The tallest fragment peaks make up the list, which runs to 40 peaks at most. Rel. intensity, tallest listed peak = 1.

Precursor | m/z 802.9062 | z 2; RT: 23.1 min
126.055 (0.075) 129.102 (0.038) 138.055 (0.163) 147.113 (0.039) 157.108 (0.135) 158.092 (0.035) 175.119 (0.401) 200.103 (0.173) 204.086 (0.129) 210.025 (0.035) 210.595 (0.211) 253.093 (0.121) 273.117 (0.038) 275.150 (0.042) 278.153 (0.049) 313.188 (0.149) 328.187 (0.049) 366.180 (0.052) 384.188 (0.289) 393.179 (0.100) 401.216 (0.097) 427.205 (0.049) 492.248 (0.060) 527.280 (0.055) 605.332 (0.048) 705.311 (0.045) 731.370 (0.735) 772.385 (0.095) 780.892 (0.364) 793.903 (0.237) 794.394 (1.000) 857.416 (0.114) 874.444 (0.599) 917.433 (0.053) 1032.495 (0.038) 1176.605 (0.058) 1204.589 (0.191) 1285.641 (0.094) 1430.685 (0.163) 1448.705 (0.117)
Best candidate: RYGPLTADGTTAPER (prob. 99%)
PTMs: none
Backbone bonds with an ion: 6 of 14
Source protein: Tenascin-X (TNXB, P22105)
Taxon: Homo sapiens
Precursor neutral mass: 1603.798 Da
Peaks accounted for:
126.055 (0.075)[?] 129.102 (0.038)[?] 138.055 (0.163)[?] 147.113 (0.039)[?] 157.108 (0.135)[y1-H2O] 158.092 (0.035)[y1-NH3] 175.119 (0.401)[y1] 200.103 (0.173)[?] 204.086 (0.129)[?] 210.025 (0.035)[?] 210.595 (0.211)[?] 253.093 (0.121)[?] 273.117 (0.038)[?] 275.150 (0.042)[?] 278.153 (0.049)[?] 313.188 (0.149)[?] 328.187 (0.049)[?] 366.180 (0.052)[?] 384.188 (0.289)[y3-NH3] 393.179 (0.100)[?] 401.216 (0.097)[y3] 427.205 (0.049)[?] 492.248 (0.060)[?] 527.280 (0.055)[?] 605.332 (0.048)[?] 705.311 (0.045)[?] 731.370 (0.735)[y7] 772.385 (0.095)[?] 780.892 (0.364)[?] 793.903 (0.237)[precursor-H2O^2] 794.394 (1.000)[precursor-NH3^2] 857.416 (0.114)[b8-NH3] 874.444 (0.599)[b8] 917.433 (0.053)[y9] 1032.495 (0.038)[?] 1176.605 (0.058)[a12] 1204.589 (0.191)[b12] 1285.641 (0.094)[y13] 1430.685 (0.163)[b14] 1448.705 (0.117)[y14]

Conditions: Organism: Homo sapiens. Sample conditions: material: aortic valve leaflet; extract: 4 M guanidine hydrochloride extract (core matrisome), deglycosylated. Proteins were digested with trypsin. Precursors were fragmented using HCD; instrument: Q Exactive HF.